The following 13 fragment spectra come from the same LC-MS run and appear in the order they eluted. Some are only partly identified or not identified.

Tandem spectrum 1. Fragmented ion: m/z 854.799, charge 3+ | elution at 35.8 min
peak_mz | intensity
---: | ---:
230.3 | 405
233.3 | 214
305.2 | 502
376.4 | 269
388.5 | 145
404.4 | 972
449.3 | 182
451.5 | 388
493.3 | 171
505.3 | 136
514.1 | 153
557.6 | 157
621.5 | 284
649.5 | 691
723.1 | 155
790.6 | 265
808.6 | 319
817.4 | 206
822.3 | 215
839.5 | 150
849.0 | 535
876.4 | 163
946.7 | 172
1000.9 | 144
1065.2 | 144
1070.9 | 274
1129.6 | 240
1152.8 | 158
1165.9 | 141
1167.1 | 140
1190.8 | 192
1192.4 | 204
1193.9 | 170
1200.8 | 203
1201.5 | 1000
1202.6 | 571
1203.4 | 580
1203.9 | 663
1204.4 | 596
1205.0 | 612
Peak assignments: a1 (376.4); b1 (404.4); y1 (451.5); y3^2+ (493.3); b2 (505.3); y4^2+ (557.6); a4 (621.5); b4 (649.5); y8^2+ (808.6); b7 (946.7); y12^2+ (1000.9); y14-H2O^2+ (1070.9); b9 (1190.8)
Proposed peptide: (tmtpro)-VTGSPAEEDEEETK(tmtpro)K(tmtpro) isolated at M+1 [99%]
Monoisotopic mass: 2560.3690 Da | Matched intensity: 32% | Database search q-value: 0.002 | Stretches of unproven order: P5-E7, E8-D9, T13-K14

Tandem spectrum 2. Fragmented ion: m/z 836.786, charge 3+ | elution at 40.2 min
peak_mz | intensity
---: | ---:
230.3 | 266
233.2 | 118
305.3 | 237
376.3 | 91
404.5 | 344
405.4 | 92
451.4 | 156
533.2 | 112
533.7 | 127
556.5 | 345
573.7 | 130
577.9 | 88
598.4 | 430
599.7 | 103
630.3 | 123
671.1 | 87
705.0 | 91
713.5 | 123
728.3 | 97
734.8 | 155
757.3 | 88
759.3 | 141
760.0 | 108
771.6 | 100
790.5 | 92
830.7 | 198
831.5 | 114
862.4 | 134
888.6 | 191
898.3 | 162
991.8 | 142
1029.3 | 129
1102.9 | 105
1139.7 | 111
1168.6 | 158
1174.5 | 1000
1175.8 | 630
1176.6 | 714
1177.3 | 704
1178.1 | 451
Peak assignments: a1 (376.3); b1 (404.5); b1 13C (405.4); y1 (451.4); y4^2+ (573.7); y2 (598.4); y3 (713.5); y8^2+ (759.3); precursor-H2O^3+ (830.7); b5 (862.4); b11^2+ (898.3); b13^2+ (1029.3)
Proposed peptide: (tmtpro)-VEAEEEGAENK(tmtpro)DFK(tmtpro) isolated at M+1 [98%]
Monoisotopic mass: 2506.3373 Da | Matched intensity: 24% | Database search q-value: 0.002 | Stretches of unproven order: E2-E5, G7-N10

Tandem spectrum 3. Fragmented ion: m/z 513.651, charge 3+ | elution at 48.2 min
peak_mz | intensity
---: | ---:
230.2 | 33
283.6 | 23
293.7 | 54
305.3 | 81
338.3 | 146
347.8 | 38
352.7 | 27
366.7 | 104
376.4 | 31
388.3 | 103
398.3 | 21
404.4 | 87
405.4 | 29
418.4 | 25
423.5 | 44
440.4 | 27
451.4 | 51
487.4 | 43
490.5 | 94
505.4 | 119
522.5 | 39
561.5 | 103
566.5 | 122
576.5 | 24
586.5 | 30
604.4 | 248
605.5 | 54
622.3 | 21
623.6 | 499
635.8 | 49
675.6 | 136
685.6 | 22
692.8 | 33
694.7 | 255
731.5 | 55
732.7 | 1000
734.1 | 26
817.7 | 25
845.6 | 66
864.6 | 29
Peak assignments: b4^2+ (338.3); y4^2+ (347.8); b5^2+ (366.7); a1 (376.4); b1 or y5^2+ (404.4); b6^2+ (423.5); b2 (505.4); y2 (566.5); a3 (576.5); b3-H2O (586.5); b3 (604.4); y3 (623.6); b4 (675.6); y4 or b9-H2O^2+ (694.7); b5 (732.7); b6 (845.6); y6 (864.6)
Proposed peptide: (tmtpro)-VTVAGLAGK(tmtpro)D [99%]
Monoisotopic mass: 1537.9325 Da | Matched intensity: 74% | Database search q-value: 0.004 | Stretches of unproven order: V1-T2, K9-D10

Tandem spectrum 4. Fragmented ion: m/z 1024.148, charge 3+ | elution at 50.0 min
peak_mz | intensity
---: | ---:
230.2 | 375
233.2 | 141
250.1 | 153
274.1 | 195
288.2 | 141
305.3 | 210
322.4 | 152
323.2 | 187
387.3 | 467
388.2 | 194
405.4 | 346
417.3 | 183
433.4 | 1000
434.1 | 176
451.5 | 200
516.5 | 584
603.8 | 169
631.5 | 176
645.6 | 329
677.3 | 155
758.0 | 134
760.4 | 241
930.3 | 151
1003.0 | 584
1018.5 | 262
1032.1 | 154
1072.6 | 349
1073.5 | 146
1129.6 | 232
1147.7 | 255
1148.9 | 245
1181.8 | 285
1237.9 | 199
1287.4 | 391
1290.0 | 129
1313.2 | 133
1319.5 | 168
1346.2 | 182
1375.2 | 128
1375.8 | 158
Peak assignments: y2 (274.1); y3 (387.3); a1 (405.4); b1 (433.4); y4 (516.5); y5 (631.5); b3 (645.6); y6 (760.4); y8 (1018.5); y9-H2O (1129.6); y9 (1147.7); y18^2+ (1319.5)
Proposed peptide: (tmtpro)-QPDK(tmtpro)EFC(cam)FM(ox)DEEEEDEIRV isolated at M+1 [99%]
Monoisotopic mass: 3068.4240 Da | Matched intensity: 42% | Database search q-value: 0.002 | Stretches of unproven order: P2-D3, K4-D10, R18-V19

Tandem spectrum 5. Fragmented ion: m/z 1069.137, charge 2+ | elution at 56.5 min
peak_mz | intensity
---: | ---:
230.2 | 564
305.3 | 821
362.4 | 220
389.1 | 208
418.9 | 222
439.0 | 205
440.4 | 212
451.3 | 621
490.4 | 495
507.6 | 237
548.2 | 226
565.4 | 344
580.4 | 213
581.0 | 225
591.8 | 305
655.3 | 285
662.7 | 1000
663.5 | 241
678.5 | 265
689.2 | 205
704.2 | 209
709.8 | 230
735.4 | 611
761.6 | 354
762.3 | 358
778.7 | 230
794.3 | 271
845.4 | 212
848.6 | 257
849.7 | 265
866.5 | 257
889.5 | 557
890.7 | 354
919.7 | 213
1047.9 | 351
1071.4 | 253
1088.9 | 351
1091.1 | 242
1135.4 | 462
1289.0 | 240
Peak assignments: b1 (362.4); y1 (451.3); b2 (490.4); y2 (565.4); b4 (662.7); b4 13C (663.5); y3 (678.5); y4 (735.4); b5 (761.6); y5 (848.6); b6 (889.5); y6 (919.7); y7 (1047.9)
Proposed peptide: (tmtpro)-GQTAVQISQALGLNK(tmtpro) isolated at M+1 [99%]
Monoisotopic mass: 2135.2559 Da | Matched intensity: 41% | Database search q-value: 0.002 | Stretches of unproven order: T3-A4, I7-S8

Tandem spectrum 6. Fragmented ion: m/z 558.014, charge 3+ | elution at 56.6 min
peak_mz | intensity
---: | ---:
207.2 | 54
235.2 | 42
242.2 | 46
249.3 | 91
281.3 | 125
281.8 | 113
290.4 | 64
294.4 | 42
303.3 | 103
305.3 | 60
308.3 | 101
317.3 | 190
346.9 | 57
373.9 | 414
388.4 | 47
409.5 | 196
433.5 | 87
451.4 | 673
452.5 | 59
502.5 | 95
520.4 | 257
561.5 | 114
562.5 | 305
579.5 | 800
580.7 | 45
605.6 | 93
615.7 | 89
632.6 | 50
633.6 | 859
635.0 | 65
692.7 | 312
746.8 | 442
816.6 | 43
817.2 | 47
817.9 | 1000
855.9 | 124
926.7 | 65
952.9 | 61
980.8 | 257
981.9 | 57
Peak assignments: y2^2+ (290.4); y3^2+ (346.9); b4^2+ (373.9); b5^2+ (409.5); b1 (433.5); y1 (451.4); y1 13C (452.5); b2-H2O (502.5); b2 (520.4); y2-H2O (561.5); y2 (579.5); y2 13C (580.7); a3 (605.6); b3-H2O (615.7); b3 (633.6); y3 (692.7); b4 (746.8); b5 (817.9); y4 (855.9); y5 (926.7); b6 (980.8); b6 13C (981.9)
Proposed peptide: (tmtpro)-QSIIAYLQK(tmtpro) [99%]
Monoisotopic mass: 1671.0216 Da | Matched intensity: 80% | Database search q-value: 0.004 | Stretches of unproven order: none

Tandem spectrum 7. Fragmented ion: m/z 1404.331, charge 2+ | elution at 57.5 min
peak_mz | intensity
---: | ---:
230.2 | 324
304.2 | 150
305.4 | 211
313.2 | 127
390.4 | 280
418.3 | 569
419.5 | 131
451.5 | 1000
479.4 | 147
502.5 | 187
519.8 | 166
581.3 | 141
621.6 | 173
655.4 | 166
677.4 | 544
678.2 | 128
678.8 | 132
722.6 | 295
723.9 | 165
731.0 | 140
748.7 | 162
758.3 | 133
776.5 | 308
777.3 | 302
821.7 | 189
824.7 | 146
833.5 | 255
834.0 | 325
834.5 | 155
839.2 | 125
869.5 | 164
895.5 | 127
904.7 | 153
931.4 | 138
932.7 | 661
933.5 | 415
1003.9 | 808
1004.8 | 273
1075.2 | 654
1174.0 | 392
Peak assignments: a1 (390.4); b1 (418.3); b1 13C (419.5); y1 (451.5); b2 (519.8); y3 (621.6); b4 (677.4); b4 13C (678.2); y4 (722.6); a5 (748.7); y13-H2O^2+ (758.3); b5 (776.5); y5 (821.7); b6 (834.0); a7 or y6-H2O (904.7); b7 (932.7); b7 13C (933.5); b8 (1003.9); b8 13C (1004.8); b10 (1174.0)
Proposed peptide: (tmtpro)-LTGTVGVAAVTAGPGLTNTVTAVK(tmtpro) isolated at M+1 [99%]
Monoisotopic mass: 2805.6461 Da | Matched intensity: 64% | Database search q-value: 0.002 | Stretches of unproven order: G3-T4, A9-V10, T11-T19, A22-V23

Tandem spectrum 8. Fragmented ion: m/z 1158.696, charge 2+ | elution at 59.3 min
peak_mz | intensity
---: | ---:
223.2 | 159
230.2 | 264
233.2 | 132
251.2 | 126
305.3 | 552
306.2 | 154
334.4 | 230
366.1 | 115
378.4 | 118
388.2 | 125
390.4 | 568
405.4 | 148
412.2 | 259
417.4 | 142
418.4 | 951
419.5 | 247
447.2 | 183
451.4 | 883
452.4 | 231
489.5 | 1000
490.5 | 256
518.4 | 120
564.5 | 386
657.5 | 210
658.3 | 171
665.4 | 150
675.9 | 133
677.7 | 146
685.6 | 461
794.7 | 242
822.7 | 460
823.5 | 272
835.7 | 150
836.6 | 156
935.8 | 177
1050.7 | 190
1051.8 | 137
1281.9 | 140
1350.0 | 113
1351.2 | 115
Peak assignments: a1 (390.4); b1 (418.4); b1 13C (419.5); y1 (451.4); y1 13C (452.4); b2 (489.5); b2 13C (490.5); y2 (564.5); a4 (657.5); y3 (677.7); b4 (685.6); a5 (794.7); b5 (822.7); b5 13C (823.5); y5 (835.7); b6 (935.8); b7 (1050.7); b7 13C (1051.8)
Proposed peptide: (tmtpro)-IAPVHIDTESISALIK(tmtpro) isolated at M+1 [99%]
Monoisotopic mass: 2314.3757 Da | Matched intensity: 65% | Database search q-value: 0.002 | Stretches of unproven order: P3-V4, T8-I11, S12-A13

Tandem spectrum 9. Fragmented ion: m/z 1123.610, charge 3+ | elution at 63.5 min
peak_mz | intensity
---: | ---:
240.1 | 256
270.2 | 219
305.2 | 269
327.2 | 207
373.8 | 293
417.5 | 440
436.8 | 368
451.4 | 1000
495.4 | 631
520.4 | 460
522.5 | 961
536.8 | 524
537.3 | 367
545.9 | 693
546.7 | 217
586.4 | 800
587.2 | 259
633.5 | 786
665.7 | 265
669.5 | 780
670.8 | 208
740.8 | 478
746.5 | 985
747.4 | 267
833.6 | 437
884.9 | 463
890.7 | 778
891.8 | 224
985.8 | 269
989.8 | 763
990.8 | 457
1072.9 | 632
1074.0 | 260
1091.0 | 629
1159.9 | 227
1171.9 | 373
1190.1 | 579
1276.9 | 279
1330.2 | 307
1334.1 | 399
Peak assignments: y1 (451.4); b2 (520.4); y2 (522.5); b3 (633.5); y3 (669.5); y4 (740.8); b4 (746.5); b4 13C (747.4); b5 (833.6); y6 (884.9); b6 (890.7); b6 13C (891.8); y7 (985.8); b7 (989.8); b7 13C (990.8); y8 (1072.9); y8 13C (1074.0); y9 (1159.9); b9-H2O (1171.9); b9 or y22^2+ (1190.1); b10 (1276.9); y11 (1334.1)
Proposed peptide: (tmtpro)-TNLLSGVTVSALSADTSLSSSSTGSAFAK(tmtpro) isolated at M+1 [99%]
Monoisotopic mass: 3366.8015 Da | Matched intensity: 63% | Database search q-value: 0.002 | Stretches of unproven order: T1-N2, T8-S10, A11-L18, G24-S25

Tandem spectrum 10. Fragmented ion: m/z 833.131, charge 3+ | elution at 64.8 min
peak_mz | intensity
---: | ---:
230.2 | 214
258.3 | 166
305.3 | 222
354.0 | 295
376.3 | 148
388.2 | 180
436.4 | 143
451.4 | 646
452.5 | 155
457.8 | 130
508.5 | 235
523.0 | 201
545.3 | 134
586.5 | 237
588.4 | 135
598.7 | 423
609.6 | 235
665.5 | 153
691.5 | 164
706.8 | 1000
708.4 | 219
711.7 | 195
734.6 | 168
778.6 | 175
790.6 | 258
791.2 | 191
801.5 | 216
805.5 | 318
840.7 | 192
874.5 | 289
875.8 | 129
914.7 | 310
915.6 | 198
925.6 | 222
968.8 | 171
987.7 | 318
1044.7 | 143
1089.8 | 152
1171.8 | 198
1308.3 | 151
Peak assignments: y3^2+ (305.3); y4^2+ (354.0); b1 (436.4); y1 (451.4); y1 13C (452.5); y2 (508.5); b9^2+ (586.5); y3 (609.6); y4 (706.8); b12^2+ (790.6); b6 (801.5); y5 (805.5); b7 (914.7); b7 13C (915.6); b9 (1171.8)
Proposed peptide: (tmtpro)-MGPPGGLQEFNFIVPTGK(tmtpro) [99%]
Monoisotopic mass: 2496.3696 Da | Matched intensity: 49% | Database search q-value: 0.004 | Stretches of unproven order: G2-G6, Q8-E9, F10-F12

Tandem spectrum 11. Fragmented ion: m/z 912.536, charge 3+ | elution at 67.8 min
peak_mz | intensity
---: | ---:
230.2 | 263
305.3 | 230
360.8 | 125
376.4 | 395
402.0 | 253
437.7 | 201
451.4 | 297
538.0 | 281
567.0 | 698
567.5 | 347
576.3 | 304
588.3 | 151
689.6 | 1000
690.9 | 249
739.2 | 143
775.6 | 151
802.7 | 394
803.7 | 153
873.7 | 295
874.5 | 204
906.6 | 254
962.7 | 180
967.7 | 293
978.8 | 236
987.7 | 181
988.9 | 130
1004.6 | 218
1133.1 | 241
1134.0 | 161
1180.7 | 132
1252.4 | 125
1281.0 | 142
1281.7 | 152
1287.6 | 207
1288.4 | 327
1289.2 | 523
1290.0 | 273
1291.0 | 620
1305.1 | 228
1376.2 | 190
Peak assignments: y3^2+ (360.8); b1 (376.4); b5^2+ (402.0); y1 (451.4); y7^2+ (567.0); b3 (576.3); b4 (689.6); y11^2+ (739.2); b5 (802.7); b5 13C (803.7); b6 (873.7); b6 13C (874.5); precursor-H2O^3+ (906.6); y5 (962.7); b7 (987.7); b7 13C (988.9); y9 (1305.1)
Proposed peptide: (tmtpro)-AAELIANSLATAGDGLIELRK(tmtpro) isolated at M+1 [95%]
Monoisotopic mass: 2733.5886 Da | Matched intensity: 48% | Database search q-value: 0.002 | Stretches of unproven order: A2-E3, S8-A10, T11-A12, G13-D14, G15-L16, I17-E18, L19-R20

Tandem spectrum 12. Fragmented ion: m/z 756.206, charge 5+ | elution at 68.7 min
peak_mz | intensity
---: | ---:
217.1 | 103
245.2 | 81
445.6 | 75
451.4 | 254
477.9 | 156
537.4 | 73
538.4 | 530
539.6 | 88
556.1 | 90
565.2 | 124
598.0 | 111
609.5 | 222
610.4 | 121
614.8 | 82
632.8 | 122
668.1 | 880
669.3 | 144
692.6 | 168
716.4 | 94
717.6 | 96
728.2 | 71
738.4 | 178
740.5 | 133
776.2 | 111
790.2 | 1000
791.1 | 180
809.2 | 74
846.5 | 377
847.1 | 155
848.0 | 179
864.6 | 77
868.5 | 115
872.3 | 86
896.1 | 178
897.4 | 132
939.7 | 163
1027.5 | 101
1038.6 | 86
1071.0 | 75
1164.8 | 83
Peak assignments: y1 (451.4); y2 (538.4); y3 (609.5); b10^2+ (668.1); b11^2+ (716.4); y4 (740.5); b12^2+ (790.2); b13^2+ (846.5); y6 (868.5); b14^2+ (896.1); y7 (939.7); b16^2+ (1027.5); y8 (1038.6); b17^2+ (1071.0)
Proposed peptide: (tmtpro)-RVSM(ox)ELGGLAPFIVFDSANVDQAVAGAMASK(tmtpro) isolated at M+1 [98%]
Monoisotopic mass: 3774.9934 Da | Matched intensity: 59% | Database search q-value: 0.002 | Stretches of unproven order: R1-A10, F15-D16, A18-A23, G26-A27

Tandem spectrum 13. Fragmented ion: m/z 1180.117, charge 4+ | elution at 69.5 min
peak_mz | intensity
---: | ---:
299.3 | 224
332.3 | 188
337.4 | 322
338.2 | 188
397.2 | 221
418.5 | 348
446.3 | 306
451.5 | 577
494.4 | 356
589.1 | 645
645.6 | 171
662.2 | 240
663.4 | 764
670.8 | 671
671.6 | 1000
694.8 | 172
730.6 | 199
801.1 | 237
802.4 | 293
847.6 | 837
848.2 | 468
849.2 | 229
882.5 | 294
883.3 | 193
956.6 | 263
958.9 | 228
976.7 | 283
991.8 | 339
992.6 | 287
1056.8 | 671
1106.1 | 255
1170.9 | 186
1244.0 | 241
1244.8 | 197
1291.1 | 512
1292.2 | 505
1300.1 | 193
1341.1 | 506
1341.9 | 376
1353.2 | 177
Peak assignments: y3^2+ (332.3); b1 (418.5); y1 (451.5); b5^2+ (589.1); y3-H2O (645.6); y3 (663.4); y5 (847.6); b11^2+ (956.6); y6 (976.7); b12^2+ (992.6); b13^2+ (1056.8); b14^2+ (1106.1); b15^2+ (1170.9); y9 (1244.0); y9 13C (1244.8); y10 (1341.1); y10 13C (1341.9)
Proposed peptide: (tmtpro)-LVLNK(tmtpro)N(deam)PVNYFAEVEQMAFDPSNM(ox)PPGIEPSPDK(tmtpro) [30%]; or (tmtpro)-LVLNK(tmtpro)NPVN(deam)YFAEVEQMAFDPSNM(ox)PPGIEPSPDK(tmtpro) [25%]; or (tmtpro)-LVLNK(tmtpro)NPVN(deam)YFAEVEQM(ox)AFDPSNMPPGIEPSPDK(tmtpro) [15%]; or (tmtpro)-LVLN(deam)K(tmtpro)NPVNYFAEVEQMAFDPSNM(ox)PPGIEPSPDK(tmtpro) [10%]

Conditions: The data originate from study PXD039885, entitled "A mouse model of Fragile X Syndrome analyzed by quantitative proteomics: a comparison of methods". Organism of origin: Mus musculus. Cryopulverized cerebellum lysed by sonication, DTT/CAA, SP3 cleanup and on-bead Trypsin/LysC digestion; TMTpro labeling and high pH reverse phase fractionation; EASY-nLC 1200, 50 cm EASY-Spray column, Orbitrap Eclipse with MS2, SPS-MS3 or RTS-MS3 acquisition. Sample details: material: cerebellum; tmt mix: wild type and Fmr1 knockout. For digestion, trypsin was used. The fragmentation method was HCD, and the measurements were made on Orbitrap Eclipse. Fragment masses are of low resolution, good to about 0.5 m/z.